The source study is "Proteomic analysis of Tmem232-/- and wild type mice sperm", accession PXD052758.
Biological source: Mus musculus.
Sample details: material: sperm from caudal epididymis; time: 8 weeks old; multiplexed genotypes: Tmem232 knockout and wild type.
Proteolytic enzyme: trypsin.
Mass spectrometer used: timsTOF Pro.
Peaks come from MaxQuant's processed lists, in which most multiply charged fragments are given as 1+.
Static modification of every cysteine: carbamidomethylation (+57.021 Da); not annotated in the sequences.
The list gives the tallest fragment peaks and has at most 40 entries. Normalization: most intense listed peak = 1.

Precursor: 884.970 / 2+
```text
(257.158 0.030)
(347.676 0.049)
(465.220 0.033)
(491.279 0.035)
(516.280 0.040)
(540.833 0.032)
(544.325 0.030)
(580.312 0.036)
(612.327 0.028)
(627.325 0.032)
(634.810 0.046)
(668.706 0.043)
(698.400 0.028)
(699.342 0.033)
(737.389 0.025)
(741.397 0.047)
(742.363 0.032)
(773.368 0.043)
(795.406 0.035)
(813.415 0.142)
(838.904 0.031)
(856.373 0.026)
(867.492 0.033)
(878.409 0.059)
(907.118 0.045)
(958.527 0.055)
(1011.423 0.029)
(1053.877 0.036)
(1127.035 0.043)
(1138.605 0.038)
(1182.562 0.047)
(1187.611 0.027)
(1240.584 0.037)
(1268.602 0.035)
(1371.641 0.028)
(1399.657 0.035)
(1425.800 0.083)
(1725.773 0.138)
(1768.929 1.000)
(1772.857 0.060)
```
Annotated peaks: 1425.80: y12, 813.42: b7, 795.41: b7-H2O, 1768.93: p
First choice: DIDVVRDPVEEELLK, probability 0.60